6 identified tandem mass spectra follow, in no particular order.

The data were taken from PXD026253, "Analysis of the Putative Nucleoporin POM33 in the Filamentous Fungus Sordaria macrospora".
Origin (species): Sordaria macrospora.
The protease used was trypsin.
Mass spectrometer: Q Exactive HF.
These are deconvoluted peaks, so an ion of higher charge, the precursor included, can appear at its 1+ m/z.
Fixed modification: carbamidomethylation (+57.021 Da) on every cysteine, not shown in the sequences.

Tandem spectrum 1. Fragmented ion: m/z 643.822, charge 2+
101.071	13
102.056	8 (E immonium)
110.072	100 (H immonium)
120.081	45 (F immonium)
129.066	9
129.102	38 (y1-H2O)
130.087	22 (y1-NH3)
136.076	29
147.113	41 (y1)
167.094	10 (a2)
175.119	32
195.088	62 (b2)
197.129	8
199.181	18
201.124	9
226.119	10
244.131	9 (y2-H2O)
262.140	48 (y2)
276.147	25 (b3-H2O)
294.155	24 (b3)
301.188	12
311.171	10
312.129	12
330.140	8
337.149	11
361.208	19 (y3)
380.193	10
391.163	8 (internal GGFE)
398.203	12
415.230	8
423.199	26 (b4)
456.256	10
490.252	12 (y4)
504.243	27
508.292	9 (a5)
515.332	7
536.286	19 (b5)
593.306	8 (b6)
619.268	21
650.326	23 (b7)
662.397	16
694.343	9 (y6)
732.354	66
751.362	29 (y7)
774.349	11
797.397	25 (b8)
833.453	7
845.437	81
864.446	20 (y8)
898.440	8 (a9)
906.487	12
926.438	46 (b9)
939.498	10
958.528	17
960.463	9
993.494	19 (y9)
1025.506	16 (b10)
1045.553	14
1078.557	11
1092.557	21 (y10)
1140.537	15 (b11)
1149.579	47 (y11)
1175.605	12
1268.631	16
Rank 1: HGVEIGGFEVDK
Match confidence: near certain, 99%

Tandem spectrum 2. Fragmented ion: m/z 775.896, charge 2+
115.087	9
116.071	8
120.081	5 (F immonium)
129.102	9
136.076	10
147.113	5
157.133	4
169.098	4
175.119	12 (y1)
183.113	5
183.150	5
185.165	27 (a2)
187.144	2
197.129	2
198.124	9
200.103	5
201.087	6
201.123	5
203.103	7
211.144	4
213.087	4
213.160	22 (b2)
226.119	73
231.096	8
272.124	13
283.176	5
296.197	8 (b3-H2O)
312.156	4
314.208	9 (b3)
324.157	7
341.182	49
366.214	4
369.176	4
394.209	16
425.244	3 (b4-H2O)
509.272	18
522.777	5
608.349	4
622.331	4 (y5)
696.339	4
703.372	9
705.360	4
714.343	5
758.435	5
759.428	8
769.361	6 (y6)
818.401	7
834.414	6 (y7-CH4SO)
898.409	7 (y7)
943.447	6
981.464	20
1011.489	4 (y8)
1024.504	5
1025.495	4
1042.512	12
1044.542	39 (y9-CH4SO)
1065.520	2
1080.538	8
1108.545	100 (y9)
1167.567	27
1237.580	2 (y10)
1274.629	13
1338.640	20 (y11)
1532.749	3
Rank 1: IVTEPLEM(ox)TQAFR
Match confidence: near certain, 99%

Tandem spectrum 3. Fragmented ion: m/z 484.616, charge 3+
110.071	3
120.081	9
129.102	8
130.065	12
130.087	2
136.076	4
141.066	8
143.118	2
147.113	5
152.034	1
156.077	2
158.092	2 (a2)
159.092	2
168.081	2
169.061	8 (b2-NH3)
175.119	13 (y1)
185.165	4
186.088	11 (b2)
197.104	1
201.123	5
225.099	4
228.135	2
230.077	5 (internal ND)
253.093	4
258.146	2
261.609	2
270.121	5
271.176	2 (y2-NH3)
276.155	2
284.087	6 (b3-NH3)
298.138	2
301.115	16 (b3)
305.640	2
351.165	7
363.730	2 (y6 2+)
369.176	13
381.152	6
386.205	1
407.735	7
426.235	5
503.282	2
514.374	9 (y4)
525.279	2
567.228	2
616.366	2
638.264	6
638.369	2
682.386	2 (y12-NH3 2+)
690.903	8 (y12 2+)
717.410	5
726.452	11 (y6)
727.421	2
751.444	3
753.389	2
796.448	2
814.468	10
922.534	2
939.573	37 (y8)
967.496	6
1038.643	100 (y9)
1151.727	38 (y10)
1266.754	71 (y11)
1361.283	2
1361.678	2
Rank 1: ANDIVGRPDLILR
Match confidence: near certain, 99%

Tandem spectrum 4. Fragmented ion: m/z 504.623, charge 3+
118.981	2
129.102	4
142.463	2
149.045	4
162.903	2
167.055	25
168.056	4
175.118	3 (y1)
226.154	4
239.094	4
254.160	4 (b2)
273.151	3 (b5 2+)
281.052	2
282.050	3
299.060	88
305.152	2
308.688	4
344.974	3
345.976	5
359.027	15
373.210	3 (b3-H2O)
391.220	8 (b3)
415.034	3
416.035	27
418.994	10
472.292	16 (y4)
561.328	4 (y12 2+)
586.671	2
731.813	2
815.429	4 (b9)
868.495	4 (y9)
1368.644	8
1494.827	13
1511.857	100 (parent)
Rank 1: RPHPGVGGGPKPSLR
Match confidence: very likely, 90%

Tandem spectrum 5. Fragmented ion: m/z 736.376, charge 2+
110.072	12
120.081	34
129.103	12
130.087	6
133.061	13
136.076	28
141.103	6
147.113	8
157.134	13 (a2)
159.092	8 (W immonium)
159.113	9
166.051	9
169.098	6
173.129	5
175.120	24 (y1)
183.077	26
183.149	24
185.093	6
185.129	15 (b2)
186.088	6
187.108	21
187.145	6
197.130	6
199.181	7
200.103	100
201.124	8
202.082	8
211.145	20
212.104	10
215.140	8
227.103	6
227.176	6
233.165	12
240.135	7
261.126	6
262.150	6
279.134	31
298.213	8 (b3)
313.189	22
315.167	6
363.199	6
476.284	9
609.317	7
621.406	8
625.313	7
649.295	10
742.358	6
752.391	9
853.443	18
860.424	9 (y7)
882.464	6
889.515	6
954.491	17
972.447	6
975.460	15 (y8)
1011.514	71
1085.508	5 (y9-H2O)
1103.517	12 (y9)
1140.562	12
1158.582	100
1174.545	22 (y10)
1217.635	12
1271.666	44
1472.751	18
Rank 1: ALIAQDELAAWDR
Match confidence: very likely, 90%

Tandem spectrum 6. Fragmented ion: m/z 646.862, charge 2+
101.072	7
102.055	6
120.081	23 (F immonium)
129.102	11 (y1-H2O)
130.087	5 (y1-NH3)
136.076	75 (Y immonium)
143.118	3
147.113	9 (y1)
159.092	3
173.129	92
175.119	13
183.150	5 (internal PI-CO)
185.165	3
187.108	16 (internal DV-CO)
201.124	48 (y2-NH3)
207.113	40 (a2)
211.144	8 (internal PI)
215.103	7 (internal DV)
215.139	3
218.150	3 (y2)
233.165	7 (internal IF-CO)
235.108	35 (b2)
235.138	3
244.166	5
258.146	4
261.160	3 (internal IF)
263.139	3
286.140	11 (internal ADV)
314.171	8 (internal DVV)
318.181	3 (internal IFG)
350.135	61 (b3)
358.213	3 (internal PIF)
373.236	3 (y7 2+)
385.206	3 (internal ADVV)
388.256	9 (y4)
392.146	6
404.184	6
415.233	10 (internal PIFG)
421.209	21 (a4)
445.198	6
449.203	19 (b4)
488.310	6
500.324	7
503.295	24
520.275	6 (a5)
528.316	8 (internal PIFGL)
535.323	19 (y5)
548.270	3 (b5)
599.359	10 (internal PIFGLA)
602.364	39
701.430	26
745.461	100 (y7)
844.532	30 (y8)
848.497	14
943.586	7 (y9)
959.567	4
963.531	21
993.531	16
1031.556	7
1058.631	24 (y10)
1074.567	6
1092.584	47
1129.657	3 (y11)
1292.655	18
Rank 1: YADVVPIFGLAK
Match confidence: very likely, 90%